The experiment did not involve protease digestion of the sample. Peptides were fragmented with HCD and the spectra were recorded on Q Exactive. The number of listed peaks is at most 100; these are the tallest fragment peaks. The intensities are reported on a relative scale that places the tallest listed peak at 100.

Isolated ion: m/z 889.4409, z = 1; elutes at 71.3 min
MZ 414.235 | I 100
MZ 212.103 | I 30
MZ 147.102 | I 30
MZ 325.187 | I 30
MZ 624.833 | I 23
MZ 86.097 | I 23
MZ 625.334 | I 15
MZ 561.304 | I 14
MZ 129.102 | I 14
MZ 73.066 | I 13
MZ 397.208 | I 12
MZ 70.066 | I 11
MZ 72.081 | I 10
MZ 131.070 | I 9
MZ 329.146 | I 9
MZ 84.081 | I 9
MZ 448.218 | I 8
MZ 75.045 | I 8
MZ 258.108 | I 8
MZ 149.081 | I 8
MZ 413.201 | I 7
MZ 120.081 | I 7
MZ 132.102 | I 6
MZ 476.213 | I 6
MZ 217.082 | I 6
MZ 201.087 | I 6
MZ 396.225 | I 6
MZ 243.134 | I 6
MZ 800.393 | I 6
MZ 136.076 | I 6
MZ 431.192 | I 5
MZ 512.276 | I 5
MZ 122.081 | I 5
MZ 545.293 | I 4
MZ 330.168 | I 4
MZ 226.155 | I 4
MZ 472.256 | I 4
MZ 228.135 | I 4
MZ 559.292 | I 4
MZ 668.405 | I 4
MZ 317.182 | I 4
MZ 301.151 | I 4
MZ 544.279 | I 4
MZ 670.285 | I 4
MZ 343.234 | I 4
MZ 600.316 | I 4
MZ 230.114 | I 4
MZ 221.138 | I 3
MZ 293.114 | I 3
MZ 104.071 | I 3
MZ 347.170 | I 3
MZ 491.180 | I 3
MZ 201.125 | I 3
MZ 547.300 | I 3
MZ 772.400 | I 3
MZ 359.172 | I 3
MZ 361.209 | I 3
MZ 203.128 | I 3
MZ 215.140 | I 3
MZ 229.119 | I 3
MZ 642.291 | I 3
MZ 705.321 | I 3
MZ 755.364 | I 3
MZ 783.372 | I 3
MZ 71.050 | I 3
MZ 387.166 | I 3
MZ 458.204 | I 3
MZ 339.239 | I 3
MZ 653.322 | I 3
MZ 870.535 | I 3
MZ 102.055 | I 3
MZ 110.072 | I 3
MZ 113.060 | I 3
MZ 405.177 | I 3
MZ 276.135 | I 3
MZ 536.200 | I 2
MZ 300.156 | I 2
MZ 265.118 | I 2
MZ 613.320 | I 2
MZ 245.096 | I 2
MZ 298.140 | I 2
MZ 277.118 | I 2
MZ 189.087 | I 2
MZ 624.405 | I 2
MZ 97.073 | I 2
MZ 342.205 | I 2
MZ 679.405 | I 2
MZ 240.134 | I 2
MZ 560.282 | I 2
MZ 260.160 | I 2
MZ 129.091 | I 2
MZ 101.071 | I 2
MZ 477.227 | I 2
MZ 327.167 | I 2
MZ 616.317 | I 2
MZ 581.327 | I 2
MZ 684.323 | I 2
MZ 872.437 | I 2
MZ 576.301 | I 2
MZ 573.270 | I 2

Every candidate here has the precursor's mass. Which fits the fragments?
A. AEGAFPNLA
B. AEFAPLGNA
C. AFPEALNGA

Answer: A
b and y ions matched: 9 for A, 2 for B and 1 for C.

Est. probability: 0.99
Matched peaks: y3 (317.182); y4 (414.235); y5 (561.304); b2 (201.087); b3 (258.108); b4 (329.146); b5 (476.213); b6 (573.270); b8 (800.393); y4-H2O (396.225); y4-NH3 (397.208); y5-NH3 (544.279); b5-H2O (458.204); b7-NH3 (670.285); b8-NH3 (783.372); a3 (230.114); a4 (301.151); a5 (448.218); a8 (772.400); GAF internal (276.135); PNL internal (325.187); FPN internal (359.172); EGAF internal (405.177); FPNL internal (472.256); imm. P (70.066); imm. L/I (86.097); imm. E (102.055); imm. F (120.081)